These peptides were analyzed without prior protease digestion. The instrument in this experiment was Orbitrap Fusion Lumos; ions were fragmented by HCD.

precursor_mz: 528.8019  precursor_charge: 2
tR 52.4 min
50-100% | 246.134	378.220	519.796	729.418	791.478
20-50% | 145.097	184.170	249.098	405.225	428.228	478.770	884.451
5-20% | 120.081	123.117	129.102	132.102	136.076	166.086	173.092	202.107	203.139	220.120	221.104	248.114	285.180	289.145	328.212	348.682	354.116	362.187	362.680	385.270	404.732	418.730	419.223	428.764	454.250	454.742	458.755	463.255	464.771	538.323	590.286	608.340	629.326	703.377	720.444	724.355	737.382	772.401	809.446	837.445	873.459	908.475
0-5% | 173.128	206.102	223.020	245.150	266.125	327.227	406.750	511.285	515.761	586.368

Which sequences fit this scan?
QHATRFIAL [0.99]

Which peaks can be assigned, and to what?
imm(F) 120.081 | y1 132.102 | y2 203.139 | b2-18 248.114 | b2-17 249.098 | b2 266.125 | b5-17^2+ 289.145 | b6-18^2+ 362.187 | b6-17^2+ 362.680 | int(TRF) 405.225 | b7-18^2+ 418.730 | b7-17^2+ 419.223 | b8-18^2+ 454.250 | b8-17^2+ 454.742 | b8^2+ 463.255 | y8^2+ 464.771 | p-18^2+ 519.796 | y6 720.444 | b6-17 724.355 | y7 791.478 | b7-17 837.445 | b8-17 908.475

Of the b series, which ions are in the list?
b2 and b8.